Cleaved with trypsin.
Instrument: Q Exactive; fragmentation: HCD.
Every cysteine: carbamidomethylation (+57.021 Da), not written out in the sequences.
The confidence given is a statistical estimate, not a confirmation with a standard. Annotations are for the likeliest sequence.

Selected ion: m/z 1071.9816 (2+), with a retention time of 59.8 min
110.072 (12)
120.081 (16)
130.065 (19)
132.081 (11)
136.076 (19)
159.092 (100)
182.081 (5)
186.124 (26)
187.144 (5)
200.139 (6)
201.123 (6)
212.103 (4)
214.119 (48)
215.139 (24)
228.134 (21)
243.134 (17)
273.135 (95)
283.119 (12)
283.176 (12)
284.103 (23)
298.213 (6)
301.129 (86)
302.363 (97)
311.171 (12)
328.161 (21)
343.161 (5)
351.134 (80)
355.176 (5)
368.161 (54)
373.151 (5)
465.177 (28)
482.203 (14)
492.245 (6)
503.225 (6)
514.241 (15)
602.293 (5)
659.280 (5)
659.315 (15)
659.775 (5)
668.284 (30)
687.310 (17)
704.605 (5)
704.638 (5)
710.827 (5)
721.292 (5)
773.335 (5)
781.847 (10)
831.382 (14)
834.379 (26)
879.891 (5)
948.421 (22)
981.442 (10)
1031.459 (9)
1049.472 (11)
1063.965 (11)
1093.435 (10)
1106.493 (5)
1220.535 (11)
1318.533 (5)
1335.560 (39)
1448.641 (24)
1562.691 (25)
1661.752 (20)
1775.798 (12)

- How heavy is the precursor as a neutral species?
  It is 2141.949 Da, since (m/z − 1.00728) × 2 gives that value.

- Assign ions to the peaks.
  y1 +Y = 182.08, y2 +W = 368.16, y3 +N = 482.20, b2 +LE = 243.13, b6 = 687.31, b7 +F = 834.38, b8 +N = 948.42, b9 +T = 1049.47, b10 +G = 1106.49, b11 +N = 1220.54, b12 +D = 1335.56, b12^2 = 668.28, b13 +I = 1448.64, b14 +N = 1562.69, b14^2 = 781.85, b15 +V = 1661.75, b15^2 = 831.38, b16 +N = 1775.80, b17^2 +W = 981.44, y3-NH3 = 465.18, b9-H2O = 1031.46, b12-NH3 = 1318.53, b12-H2O^2 = 659.28, b12-NH3^2 = 659.78, b14-NH3^2 = 773.34, b16-NH3^2 = 879.89, a2 = 215.14, a6 = 659.32, internal-NV-CO = 186.12, internal-IN-CO = 200.14, internal-NV = 214.12, internal-IN = 228.13, internal-YH-CO = 273.14, internal-YH = 301.13, internal-NVN = 328.16, internal-NDI = 343.16, internal-NVNW = 514.24, H immonium = 110.07, F immonium = 120.08, Y immonium = 136.08, W immonium = 159.09

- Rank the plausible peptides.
  - LEGSYHFNTGNDINVNWY - very high, 99%

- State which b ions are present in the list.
  b2, b6, b7, b8, b9, b10, b11, b12, b13, b14, b15, b16 and b17.

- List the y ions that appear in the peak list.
  y1, y2 and y3.